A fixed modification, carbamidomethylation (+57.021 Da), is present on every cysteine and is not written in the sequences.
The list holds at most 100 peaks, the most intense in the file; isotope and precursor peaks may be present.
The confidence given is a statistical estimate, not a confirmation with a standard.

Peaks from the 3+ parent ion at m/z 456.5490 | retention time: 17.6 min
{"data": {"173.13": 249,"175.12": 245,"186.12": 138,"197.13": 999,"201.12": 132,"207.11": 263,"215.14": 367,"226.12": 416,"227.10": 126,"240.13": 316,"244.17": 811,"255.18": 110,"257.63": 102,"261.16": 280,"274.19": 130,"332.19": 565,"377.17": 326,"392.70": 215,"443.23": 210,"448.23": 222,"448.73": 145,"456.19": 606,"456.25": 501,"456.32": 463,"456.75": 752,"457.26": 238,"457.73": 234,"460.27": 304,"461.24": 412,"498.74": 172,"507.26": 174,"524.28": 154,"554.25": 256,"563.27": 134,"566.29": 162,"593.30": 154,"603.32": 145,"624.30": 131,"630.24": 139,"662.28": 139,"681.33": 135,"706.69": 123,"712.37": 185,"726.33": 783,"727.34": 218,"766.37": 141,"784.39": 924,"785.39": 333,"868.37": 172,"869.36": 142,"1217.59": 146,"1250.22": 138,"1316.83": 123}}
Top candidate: EIEKEDYEANK
Est. probability: 0.99
Mods: none; Formula: C58H90N14O24; Theoretical neutral mass: 1366.6252 Da; Intensity explained: 22%; Cleavages seen: 6 of 10; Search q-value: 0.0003; Organism: Aquifex aeolicus; Stretches of unproven order: E1-E3, E5-D6, N10-K11
Peak assignments: [(726.33, "b6-H2O"), (332.19, "y3"), (461.24, "y4"), (215.14, "a2"), (261.16, "y2"), (554.25, "b9^2"), (443.23, "y4-H2O"), (868.37, "y7"), (498.74, "y8^2"), (624.30, "y5")]

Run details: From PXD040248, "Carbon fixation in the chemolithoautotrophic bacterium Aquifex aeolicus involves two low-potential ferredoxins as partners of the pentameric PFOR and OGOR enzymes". Species sampled: Aquifex aeolicus. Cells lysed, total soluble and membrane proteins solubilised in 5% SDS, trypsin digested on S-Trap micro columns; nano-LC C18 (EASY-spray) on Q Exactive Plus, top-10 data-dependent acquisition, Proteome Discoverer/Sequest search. For digestion, trypsin was used. Spectra were acquired by HCD fragmentation.